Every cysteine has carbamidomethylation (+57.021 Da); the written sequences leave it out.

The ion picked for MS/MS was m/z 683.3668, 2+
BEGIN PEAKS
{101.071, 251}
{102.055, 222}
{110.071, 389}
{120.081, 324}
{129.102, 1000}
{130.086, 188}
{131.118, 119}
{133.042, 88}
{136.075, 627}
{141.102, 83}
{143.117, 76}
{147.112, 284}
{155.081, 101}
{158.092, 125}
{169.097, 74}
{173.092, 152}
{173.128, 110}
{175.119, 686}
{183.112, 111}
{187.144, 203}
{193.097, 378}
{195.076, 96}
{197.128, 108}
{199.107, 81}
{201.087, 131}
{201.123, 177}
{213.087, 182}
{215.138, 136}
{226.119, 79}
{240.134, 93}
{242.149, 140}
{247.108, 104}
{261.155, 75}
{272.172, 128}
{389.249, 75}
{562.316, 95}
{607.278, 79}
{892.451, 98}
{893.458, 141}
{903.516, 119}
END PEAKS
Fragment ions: a1 (102.055); imm. H (110.071); imm. Y (136.075); y1-NH3 (158.092); a2 (173.092); y1 (175.119); b2 (201.087); y4 (562.316); y7 (903.516)
Hits:
* EAYVELVHHIR (prob. 90%)
Modified residues: none
Formula: C62H96N18O17
Calculated mass: 1364.7201 Da
Explained intensity: 33%
Backbone bonds with an ion: 4 of 10
Taxon: Homo sapiens
Measured neutral mass: 1364.719 Da
Order taken from the database: E1-A2, Y3-V4, E5-V7, H8-I10

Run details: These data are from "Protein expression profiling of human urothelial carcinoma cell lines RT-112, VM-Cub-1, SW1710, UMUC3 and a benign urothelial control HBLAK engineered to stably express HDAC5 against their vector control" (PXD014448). Material from Homo sapiens was analysed. The study examines how stable lentiviral overexpression of HDAC5 changes the proteome of four urothelial carcinoma cell lines (RT112, VM-Cub-1, SW1710, UM-UC-3), each compared with its vector-only control. A benign immortalized urothelial cell line (HBLAK) with vector only was included as a non-cancerous reference. Conditions of this sample: strain: UM-UC-3; material: cultured cells; genotype: HDAC5 overexpression (lentiviral); health: urothelial carcinoma; medium: DMEM GlutaMAX with 10% fetal calf serum. Protein cleavage by trypsin. Fragment spectra were generated by HCD and measured on Q Exactive.